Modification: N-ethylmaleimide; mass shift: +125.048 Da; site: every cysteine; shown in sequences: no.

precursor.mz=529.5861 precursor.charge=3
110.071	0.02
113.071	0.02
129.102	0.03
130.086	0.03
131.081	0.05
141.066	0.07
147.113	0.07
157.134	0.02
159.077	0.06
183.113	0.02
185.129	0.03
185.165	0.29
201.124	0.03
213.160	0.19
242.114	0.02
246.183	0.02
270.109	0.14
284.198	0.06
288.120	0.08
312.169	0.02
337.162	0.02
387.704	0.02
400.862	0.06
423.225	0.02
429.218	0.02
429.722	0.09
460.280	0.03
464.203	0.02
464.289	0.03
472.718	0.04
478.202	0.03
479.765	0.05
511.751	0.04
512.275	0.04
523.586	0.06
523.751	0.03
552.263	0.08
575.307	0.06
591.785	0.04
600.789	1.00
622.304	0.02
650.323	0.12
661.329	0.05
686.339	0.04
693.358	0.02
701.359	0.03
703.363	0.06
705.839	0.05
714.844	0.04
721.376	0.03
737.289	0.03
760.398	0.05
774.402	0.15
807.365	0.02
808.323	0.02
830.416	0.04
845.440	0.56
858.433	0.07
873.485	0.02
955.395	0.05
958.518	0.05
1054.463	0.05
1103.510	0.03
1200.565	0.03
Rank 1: GTEVPGSEHNDAFVK
Conf.: 99%
PTMs: none
Formula: C68H103N19O25
Share of listed intensity explained: 46%
Bonds covered: 10 of 14
Neutral mass: 1585.736 Da
Order taken from the database: G1-T2, S7-E8, N10-D11, A12-F13
Peak identities: y1 at 147.113, y2 at 246.183, y4 at 464.289, y6 at 693.358, y7 at 830.416, y9++ at 523.751, y10 at 1103.510, y10++ at 552.263, y11 at 1200.565, y11++ at 600.789, y12++ at 650.323, y13++ at 714.844, b2 at 159.077, b3 at 288.120, y1-H2O at 129.102, y1-NH3 at 130.086, y11-H2O++ at 591.785, y13-H2O++ at 705.839, b2-H2O at 141.066, b3-H2O at 270.109, a2 at 131.081, p-H2O+++ at 523.586, internal PGS at 242.114, imm(H) at 110.071

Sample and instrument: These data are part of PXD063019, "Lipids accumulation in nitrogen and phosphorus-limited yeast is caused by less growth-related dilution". Species in the dataset: Yarrowia lipolytica and Rhodotorula toruloides. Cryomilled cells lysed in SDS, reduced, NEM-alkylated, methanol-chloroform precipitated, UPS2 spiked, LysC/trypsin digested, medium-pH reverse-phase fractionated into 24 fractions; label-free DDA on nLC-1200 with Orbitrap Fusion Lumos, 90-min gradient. Conditions of this sample: strain: IFO0880; material: cells; method: label-free data-dependent acquisition, Orbitrap Fusion Lumos. The digest was prepared with trypsin. Ions fragmented via HCD.